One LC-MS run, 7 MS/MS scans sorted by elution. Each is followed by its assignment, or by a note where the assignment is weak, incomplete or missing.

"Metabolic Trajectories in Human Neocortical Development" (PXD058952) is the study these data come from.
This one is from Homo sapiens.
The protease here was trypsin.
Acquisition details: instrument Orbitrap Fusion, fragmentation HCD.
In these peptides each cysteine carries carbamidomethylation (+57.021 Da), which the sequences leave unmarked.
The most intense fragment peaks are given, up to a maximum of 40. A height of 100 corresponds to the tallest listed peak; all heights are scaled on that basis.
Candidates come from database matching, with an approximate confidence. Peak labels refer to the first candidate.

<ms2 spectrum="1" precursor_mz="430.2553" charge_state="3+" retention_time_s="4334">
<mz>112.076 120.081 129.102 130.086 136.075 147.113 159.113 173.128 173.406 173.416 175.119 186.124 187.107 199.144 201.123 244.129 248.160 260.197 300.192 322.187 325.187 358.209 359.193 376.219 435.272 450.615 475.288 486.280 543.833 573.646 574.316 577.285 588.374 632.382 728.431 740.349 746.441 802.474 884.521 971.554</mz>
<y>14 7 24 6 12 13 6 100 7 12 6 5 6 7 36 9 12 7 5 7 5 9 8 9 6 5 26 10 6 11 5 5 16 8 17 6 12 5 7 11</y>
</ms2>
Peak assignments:
a2+	173.128
b2+	201.123
y4+	475.288
y1-H2O+	129.102
y7-H2O+	728.431
y5+	588.374
y1+	147.113
y2+	248.160
y7+	746.441
y9-H2O+	971.554
y9-H2O++	486.280
internal-SK[+27.9949]	244.129
y3-H2O+	358.209
y3+	376.219
y3-NH3+	359.193
y8-H2O+	884.521
y1-NH3+	130.086
internal-VS	187.107
internal-VS-CO	159.113
b3+	300.192
Rank 1: SLVSK[+27.9949]GTLVQTK, fairly high, 85%; something unlisted, very low, 15%
Formula: C56H101N15O19; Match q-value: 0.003; Order not fixed by the main ion series: S1-L2, S4-K5, G6-T7

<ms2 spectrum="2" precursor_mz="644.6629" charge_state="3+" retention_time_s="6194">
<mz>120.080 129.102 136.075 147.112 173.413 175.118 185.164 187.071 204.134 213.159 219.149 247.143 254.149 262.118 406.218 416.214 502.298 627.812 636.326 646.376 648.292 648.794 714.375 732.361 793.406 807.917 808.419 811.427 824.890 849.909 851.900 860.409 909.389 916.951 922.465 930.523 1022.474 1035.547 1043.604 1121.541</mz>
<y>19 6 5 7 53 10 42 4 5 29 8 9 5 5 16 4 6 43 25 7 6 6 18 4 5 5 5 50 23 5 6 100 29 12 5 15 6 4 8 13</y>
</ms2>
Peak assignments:
y16++	860.409
y7+	811.427
a2+	185.164
b2+	213.159
y15++	824.890
y6+	714.375
y7++	406.218
b11+	1121.541
y17++	916.951
y1+	175.118
y4+	502.298
y16-NH3++	851.900
b8+	793.406
Rank 1: VLAGETLSVNDPPDVLDR + a sodium ion in place of a proton (+21.982 Da) (site open), low, 40%; something unlisted, low, 60%

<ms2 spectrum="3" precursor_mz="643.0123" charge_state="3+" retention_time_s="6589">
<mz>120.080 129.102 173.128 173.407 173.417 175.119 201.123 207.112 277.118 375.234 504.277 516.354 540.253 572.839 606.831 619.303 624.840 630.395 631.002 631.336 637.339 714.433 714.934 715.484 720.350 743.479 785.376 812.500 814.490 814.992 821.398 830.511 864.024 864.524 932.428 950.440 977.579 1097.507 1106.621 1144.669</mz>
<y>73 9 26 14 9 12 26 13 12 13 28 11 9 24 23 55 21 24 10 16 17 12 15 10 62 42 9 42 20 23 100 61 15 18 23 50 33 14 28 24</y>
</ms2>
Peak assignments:
y7+	821.398
imm F	120.080
y6+	720.350
b8+	830.511
y5+	619.303
y8+	950.440
b7+	743.479
b8-H2O+	812.500
b9+	977.579
b10+	1106.621
y4+	504.277
internal-LS-CO	173.128
internal-LS	201.123
b6+	630.395
y8-H2O+	932.428
precursor-NH3+++	637.339
y9+	1097.507
y3+	375.234
y1+	175.119
internal-FE	277.118
b4+	516.354
a7+	715.484
y9-H2O++	540.253
Rank 1: K[+14.0157]LFIGGLSFETTDESLR, low, 50%; something unlisted, low, 50%

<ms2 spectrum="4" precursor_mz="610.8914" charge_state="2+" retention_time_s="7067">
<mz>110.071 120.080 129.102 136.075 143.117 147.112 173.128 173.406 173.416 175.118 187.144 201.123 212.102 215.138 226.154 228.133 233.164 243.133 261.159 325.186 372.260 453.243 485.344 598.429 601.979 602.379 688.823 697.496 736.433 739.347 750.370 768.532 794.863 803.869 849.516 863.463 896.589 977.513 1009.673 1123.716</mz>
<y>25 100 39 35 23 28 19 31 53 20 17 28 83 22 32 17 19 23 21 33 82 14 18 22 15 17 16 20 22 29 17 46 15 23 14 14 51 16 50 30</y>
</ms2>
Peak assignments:
b2+	212.102
y3+	372.260
y8+	896.589
y9+	1009.673
y7+	768.532
y1-H2O+	129.102
b3+	325.186
internal-PK	226.154
y10+	1123.716
y1+	147.112
y5+	598.429
b7+	736.433
y6+	697.496
y4+	485.344
internal-NI	228.133
precursor-NH3++	602.379
b4+	453.243
b8+	849.516
Rank 1: PNIQAVLLPKK, high, 99%
Formula: C57H101N15O14; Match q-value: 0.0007; Order not fixed by the main ion series: P9-K10

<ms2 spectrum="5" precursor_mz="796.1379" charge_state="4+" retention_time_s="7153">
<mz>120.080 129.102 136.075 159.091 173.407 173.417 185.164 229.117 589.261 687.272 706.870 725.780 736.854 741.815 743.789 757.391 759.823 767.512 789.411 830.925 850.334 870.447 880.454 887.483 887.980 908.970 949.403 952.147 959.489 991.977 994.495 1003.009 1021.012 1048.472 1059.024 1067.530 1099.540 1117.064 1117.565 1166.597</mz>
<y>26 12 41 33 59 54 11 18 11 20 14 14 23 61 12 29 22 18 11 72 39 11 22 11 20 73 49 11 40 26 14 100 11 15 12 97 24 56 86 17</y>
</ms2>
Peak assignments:
y20++	1003.009
y21++	1067.530
y22++ isotope	1117.565
y18++	908.970
y16++	830.925
y22++	1117.064
b9+	949.403
imm Y	136.075
y19++	959.489
b8+	850.334
imm W	159.091
y15++	757.391
imm F	120.080
y17++	880.454
b7+	687.272
internal-VE	229.117
y23++	1166.597
b10+	1048.472
y20-NH3++	994.495
y14++	706.870
y1-H2O+	129.102
y21-NH3++	1059.024
Rank 1: WGDAGAEYVVESTGVFTTMEK[+14.0157]AGAHLQGGAK, very low, 30%; WGDAGAEYVVESTGVFTTME[+14.0157]KAGAHLQGGAK, very low, 5%; something unlisted, medium, 65%
These differ only in where the modification sits.

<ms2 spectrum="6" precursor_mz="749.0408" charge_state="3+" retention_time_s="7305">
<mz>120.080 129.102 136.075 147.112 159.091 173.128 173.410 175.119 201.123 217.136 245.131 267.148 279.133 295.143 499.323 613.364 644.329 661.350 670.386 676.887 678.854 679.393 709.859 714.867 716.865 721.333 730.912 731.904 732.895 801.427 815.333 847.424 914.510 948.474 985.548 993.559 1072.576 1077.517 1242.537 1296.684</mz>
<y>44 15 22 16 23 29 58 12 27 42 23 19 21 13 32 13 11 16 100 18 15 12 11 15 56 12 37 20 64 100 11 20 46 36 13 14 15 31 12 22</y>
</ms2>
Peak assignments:
y6+	670.386
y7+	801.427
y8+	914.510
imm F	120.080
y4+	499.323
a2+	267.148
y1+	147.112
y1-H2O+	129.102
y10+	1072.576
b2+	295.143
y9+	985.548
y5+	613.364
b12-H2O+	1242.537
b7+	815.333
Rank 1: FFDSFGNLSSASAIMGNPK[+27.9949]VK, fairly high, 90%
Formula: C101H153N25O31S; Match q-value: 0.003; Order not fixed by the main ion series: D3-N7, L8-A11, P18-V20

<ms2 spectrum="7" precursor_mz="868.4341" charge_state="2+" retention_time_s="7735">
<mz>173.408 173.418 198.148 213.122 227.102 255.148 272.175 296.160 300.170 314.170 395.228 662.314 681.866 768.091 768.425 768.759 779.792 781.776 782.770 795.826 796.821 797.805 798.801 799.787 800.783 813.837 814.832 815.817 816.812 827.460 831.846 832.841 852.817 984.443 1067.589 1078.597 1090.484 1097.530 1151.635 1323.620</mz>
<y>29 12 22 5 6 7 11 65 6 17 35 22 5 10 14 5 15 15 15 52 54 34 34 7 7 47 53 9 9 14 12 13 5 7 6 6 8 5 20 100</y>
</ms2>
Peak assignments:
y11+	1323.620
b3-H2O+	296.160
b4-H2O+	395.228
y11++	662.314
b3+	314.170
y8+	984.443
y9+	1097.530
b2+	213.122
Rank 1: [+27.9949]-ALTVPELTQQMFDSK, low, 40%; something unlisted, low, 60%